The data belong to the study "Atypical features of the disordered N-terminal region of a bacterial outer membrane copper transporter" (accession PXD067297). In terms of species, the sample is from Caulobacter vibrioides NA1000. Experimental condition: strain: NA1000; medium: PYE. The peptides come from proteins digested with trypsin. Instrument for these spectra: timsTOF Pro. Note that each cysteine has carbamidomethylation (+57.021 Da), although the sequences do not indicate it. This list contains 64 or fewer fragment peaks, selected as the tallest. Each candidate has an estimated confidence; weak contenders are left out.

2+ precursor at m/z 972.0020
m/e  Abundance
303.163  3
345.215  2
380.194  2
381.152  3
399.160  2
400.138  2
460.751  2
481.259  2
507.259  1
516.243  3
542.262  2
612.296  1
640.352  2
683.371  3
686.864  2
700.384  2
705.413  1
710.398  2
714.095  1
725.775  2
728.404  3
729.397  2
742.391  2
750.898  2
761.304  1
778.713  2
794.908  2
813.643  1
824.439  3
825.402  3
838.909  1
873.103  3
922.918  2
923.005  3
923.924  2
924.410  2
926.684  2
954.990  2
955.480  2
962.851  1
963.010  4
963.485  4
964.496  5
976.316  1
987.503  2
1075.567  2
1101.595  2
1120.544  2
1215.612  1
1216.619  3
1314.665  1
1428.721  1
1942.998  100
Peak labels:
1942.998	precursor
963.010	precursor-H2O++
963.485	precursor-NH3++
728.404	b8
824.439	y7
825.402	b9-H2O
987.503	y8
710.398	y6
1314.665	y11
1215.612	y10
612.296	b7-NH3
1428.721	y12
Proposed peptide: VLGSSANVDLYNHDLIGR
Chance of being right: 90%
Modifications: none | Molecular formula: C84H135N25O28 | Monoisotopic mass: 1941.9908 Da | Precursor mass error: -0.7 ppm | Protein match: TonB-dependent receptor (CCNA_00615, A0A0H3C5V2) | Position in protein: 945-962 | Precursor neutral mass: 1941.989 Da